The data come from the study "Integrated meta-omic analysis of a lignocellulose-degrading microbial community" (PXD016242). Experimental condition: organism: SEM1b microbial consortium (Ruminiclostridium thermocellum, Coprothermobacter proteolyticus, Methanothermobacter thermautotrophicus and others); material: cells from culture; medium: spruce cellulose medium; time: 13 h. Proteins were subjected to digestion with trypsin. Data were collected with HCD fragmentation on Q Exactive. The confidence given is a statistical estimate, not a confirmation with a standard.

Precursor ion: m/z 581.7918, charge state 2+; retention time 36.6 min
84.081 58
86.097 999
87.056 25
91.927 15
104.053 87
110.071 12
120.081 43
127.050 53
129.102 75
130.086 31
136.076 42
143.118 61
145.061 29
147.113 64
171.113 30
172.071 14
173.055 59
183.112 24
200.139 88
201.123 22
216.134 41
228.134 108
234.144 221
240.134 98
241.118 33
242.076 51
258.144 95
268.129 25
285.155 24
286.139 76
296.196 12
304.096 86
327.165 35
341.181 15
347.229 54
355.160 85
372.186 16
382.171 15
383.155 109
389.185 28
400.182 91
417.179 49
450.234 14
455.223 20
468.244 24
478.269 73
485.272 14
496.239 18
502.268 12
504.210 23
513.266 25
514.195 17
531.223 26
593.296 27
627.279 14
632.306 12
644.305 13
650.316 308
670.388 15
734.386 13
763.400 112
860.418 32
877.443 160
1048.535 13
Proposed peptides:
1) N(deam)GINIGDMISK: highly likely, 85%
2) anything else: less likely, 15%
Calculated mass: 1161.5700 Da; Mass error: -0.8 ppm; Backbone bonds with an ion: 9 of 10; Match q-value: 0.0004; From protein: D-3-phosphoglycerate dehydrogenase (Cthe_3035, A3DJV2); Location: 341-351; Species: Acetivibrio thermocellus; Observed mass: 1161.569 Da; Order taken from the database: N1-G2
What each peak is:
84.081,imm. K-NH3
86.097,imm. L/I
87.056,imm. N
104.053,imm. M
129.102,y1-H2O
130.086,y1-NH3
143.118,internal GI-CO
145.061,a2
147.113,y1
171.113,internal GI
173.055,b2
183.112,internal IS-H2O
200.139,internal IN-CO
201.123,internal IS
216.134,y2-H2O
228.134,internal IN
234.144,y2
258.144,a3
268.129,b3-H2O
285.155,internal GIN
286.139,b3
304.096,internal GDM
347.229,y3
372.186,a4
382.171,b4-H2O
383.155,b4-NH3
400.182,b4
417.179,internal IGDM
478.269,y4
485.272,a5
496.239,b5-NH3
513.266,b5
593.296,y5
632.306,y6-H2O
650.316,y6
763.400,y7
860.418,y8-NH3
877.443,y8